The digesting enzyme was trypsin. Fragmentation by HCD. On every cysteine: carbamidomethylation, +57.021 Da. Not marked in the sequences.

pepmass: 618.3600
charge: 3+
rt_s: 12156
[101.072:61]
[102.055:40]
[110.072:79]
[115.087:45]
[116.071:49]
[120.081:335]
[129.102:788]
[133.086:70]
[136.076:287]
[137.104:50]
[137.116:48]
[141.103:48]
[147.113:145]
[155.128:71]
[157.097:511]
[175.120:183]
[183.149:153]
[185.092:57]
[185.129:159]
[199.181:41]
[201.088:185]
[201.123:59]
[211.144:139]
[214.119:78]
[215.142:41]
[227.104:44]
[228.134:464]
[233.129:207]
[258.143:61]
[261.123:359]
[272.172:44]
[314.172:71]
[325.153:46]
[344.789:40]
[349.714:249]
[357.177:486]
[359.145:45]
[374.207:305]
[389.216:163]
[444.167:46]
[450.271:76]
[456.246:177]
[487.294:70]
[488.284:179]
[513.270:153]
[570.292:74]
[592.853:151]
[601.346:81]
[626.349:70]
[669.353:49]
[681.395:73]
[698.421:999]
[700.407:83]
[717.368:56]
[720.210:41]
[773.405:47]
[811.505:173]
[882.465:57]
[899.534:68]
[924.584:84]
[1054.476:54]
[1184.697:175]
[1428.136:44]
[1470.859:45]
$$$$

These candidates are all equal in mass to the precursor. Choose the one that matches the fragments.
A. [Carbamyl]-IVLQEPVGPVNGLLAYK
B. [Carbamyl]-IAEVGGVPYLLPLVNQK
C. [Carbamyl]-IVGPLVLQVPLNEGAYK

Select B ([Carbamyl]-IAEVGGVPYLLPLVNQK). b and y ions with a match: 3 for A, 16 for B and 2 for C.

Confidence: 90%
Fragment matches: 147.113: y1; 389.216: y3; 488.284: y4; 698.421: y6; 349.714: y6(2+); 811.505: y7; 924.584: y8; 1184.697: y10; 592.853: y10(2+); 157.097: b1; 228.134: b2; 357.177: b3; 456.246: b4; 513.270: b5; 570.292: b6; 669.353: b7; 258.143: y2-NH3; 681.395: y6-NH3; 129.102: a1; 183.149: int. LP-CO; 201.088: int. AE; 211.144: int. LP; 214.119: int. VN; 233.129: int. PY-CO; 261.123: int. PY; 374.207: int. PYL; 487.294: int. PYLL; 101.072: imm(Q); 102.055: imm(E); 136.076: imm(Y)